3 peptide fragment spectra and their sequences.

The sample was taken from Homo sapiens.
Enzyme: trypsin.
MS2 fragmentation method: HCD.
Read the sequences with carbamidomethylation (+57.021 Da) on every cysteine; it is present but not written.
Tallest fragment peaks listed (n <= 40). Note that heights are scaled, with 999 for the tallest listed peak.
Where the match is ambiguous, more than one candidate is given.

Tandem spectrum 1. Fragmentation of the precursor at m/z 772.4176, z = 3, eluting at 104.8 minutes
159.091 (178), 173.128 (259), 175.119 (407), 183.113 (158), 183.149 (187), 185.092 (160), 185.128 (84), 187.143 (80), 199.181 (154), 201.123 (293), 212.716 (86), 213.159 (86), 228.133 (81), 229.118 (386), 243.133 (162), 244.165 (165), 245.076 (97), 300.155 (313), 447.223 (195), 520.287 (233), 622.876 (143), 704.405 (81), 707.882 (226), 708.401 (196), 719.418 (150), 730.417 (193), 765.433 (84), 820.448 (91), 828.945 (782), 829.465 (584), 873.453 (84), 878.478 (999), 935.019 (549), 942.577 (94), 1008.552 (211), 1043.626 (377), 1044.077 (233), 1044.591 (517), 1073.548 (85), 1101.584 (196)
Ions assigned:
y1: 175.119
y12(2+): 707.882
y14(2+): 828.945
y15(2+): 878.478
y16(2+): 935.019
y17(2+): 1008.552
y18(2+): 1044.077
y19(2+): 1101.584
b2: 229.118
b3: 300.155
b4: 447.223
a2: 201.123
internal LV: 213.159
internal LE: 243.133
Proposed sequence: LDAFLVLEQLRCNGVLEGIR
How sure: probable
Not ruled out: -
Observed mass: 2314.231 Da

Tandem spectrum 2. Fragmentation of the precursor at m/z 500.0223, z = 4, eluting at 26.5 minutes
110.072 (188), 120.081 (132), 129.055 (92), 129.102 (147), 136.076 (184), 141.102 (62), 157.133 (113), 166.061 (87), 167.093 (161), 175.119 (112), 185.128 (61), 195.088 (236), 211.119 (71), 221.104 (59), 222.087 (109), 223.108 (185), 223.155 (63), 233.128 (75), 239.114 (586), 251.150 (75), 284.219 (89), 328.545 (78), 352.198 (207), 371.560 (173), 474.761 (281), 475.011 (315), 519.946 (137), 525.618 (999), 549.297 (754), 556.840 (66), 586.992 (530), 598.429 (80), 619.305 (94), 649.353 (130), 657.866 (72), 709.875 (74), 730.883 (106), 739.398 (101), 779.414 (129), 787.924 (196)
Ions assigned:
y1: 175.119
y8(3+): 328.545
y9(2+): 556.840
y9(3+): 371.560
y11(2+): 657.866
y12(2+): 739.398
y13(2+): 787.924
y13(3+): 525.618
y14(3+): 549.297
y15(3+): 586.992
y16(4+): 474.761
b2: 239.114
b3: 352.198
y11-NH3(2+): 649.353
y12-NH3(2+): 730.883
y13-NH3(2+): 779.414
b2-H2O: 221.104
a2: 211.119
internal LA-CO: 157.133
internal LA: 185.128
internal HL-CO: 223.155
internal HL: 251.150
immonium H: 110.072
immonium Y: 136.076
y16(4+) M+1: 475.011
Proposed sequence: THLAPYSDELRQRLAAR
How sure: confident
Not ruled out: -
Observed mass: 1996.060 Da

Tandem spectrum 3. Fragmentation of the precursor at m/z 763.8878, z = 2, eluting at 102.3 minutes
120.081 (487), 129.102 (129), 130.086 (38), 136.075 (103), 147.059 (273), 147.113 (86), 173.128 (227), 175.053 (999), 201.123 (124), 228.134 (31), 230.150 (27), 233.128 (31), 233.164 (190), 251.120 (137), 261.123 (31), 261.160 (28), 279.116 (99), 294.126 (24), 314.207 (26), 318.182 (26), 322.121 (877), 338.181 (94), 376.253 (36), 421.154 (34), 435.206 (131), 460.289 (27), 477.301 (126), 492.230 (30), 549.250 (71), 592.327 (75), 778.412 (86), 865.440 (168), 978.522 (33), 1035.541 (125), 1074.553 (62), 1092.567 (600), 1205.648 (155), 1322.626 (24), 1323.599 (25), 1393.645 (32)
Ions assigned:
y1: 147.113
y3: 376.253
y4: 477.301
y5: 592.327
y6: 778.412
y7: 865.440
y8: 978.522
y9: 1035.541
y10: 1092.567
y11: 1205.648
b1: 175.053
b2: 322.121
b3: 435.206
b4: 492.230
b5: 549.250
y1-H2O: 129.102
y1-NH3: 130.086
y10-H2O: 1074.553
a1: 147.059
a2: 294.126
internal LS-CO: 173.128
internal LS: 201.123
internal IGG: 228.134
internal TK: 230.150
internal FI-CO: 233.164
internal FI: 261.160
internal FIG: 318.182
immonium F: 120.081
Proposed sequence: [Carbamyl]-MFIGGLSWDTTKK
How sure: confident
Not ruled out: -
Observed mass: 1525.761 Da